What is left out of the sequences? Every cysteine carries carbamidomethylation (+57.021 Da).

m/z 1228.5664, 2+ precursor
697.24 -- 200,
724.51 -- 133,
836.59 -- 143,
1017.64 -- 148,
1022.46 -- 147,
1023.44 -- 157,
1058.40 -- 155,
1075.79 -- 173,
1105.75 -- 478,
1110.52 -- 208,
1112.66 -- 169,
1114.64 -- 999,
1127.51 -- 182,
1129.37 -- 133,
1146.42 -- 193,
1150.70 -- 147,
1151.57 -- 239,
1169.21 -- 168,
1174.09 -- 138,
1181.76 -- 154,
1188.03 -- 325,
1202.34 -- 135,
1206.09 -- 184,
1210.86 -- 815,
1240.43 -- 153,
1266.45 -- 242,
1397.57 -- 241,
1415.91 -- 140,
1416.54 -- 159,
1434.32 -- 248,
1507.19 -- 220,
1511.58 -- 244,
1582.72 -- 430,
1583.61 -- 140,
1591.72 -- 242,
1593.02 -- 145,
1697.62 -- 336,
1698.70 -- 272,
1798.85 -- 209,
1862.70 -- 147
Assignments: {"836.59": "y8", "1022.46": "y9", "1151.57": "y10", "1266.45": "y11", "1397.57": "y12", "1511.58": "y13", "1582.72": "y14", "1697.62": "y15", "1798.85": "y16", "1114.64": "y21^2", "1434.32": "b14", "1862.70": "b17", "1105.75": "y21-H2O^2", "1416.54": "b14-H2O", "1583.61": "y14 13C", "1698.70": "y15 13C"}
What it could be: {"VELGTGTTDANMDEWLEGTAFAK": "99%"}
Mass error: -1.3 ppm; Share of listed intensity explained: 49%; Order not fixed by the main ion series: V1-E2, L3-T7, L16-E17, G18-K23

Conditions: The peptides come from proteins digested with trypsin. Fragmentation: CID. Low-resolution MS/MS; allow 0.5 m/z on fragment masses.